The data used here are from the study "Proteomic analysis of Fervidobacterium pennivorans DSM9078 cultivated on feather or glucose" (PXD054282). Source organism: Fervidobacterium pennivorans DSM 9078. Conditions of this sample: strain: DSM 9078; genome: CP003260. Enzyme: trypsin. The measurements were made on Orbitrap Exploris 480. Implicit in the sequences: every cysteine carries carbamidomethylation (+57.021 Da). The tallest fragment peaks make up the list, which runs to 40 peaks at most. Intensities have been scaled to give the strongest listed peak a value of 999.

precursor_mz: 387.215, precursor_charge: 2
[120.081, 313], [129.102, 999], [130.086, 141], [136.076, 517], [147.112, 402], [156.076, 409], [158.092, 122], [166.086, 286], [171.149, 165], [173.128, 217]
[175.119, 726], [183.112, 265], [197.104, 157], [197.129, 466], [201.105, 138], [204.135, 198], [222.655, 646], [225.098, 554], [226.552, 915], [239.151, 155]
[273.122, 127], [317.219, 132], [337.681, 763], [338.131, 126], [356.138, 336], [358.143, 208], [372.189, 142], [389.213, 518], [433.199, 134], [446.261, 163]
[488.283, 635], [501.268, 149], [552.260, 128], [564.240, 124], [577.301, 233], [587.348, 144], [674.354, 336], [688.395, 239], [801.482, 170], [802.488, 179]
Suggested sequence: VPMELGK (99%)
Chemical formula: C34H60N8O10S
Theoretical neutral mass: 772.4153 Da
Explained intensity: 32%
Bonds covered: 6 of 6
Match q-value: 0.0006
From protein: Peptidase family protein (Ferpe_1936, H9UEP2)
Precursor neutral mass: 772.415 Da
Fragment ions:
147.112 y1
204.135 y2
317.219 y3
446.261 y4
577.301 y5
674.354 y6
337.681 y6 2+
197.129 b2
129.102 y1-H2O
130.086 y1-NH3
358.143 internal PME